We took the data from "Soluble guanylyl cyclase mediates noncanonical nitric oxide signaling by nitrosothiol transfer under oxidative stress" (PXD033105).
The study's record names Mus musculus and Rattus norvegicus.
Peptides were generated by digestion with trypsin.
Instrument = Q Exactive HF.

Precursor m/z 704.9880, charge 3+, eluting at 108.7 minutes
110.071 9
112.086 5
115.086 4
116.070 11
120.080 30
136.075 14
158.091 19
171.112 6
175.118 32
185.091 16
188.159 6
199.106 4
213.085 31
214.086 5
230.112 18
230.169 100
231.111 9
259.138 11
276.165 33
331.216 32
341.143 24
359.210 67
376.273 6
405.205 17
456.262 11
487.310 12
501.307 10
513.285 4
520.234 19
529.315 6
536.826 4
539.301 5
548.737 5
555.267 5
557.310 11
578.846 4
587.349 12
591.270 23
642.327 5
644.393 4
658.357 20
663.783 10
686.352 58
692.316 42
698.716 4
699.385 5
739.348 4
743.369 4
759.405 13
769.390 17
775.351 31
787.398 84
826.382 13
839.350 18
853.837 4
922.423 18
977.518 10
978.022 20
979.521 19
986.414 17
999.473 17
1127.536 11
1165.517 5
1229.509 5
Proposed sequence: [TMT6plex]-EPTETPDQFM[Oxidation]TADETR, 0.99
Modifications: a TMT 6/10/11-plex tag on the N-terminus and oxidation on M10; Precursor error: -4.7 ppm; Explained intensity: 79%; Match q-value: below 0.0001; Protein: CD44 antigen (Cd44, P26051); Protein positions: 477-492; Organism: Rattus norvegicus; Stretches of unproven order: none
Labelled peaks: imm(R-NH3) 112.086; imm(F) 120.080; y1-NH3+ 158.091; int PT-CO 171.112; y1+ 175.118; int PD-CO 185.091; int PT 199.106; int PD 213.085; intact tag 230.169; y2-NH3+ 259.138; y2+ 276.165; a1+ 331.216; int PDQ 341.143; b1+ 359.210; y3+ 405.205; b2+ 456.262; y4+ 520.234; a3+ 529.315; b3-H2O+ 539.301; y9-H2O++ 548.737; b3+ 557.310; y5+ 591.270; a4+ 658.357; y11++ 663.783; b4+ 686.352; y6+ 692.316; a5+ 759.405; b5-H2O+ 769.390; y7-CH4SO+ 775.351; b5+ 787.398; y7+ 839.350; y8-CH4SO+ 922.423; y8+ 986.414; b7+ 999.473; b8+ 1127.536; y10+ 1229.509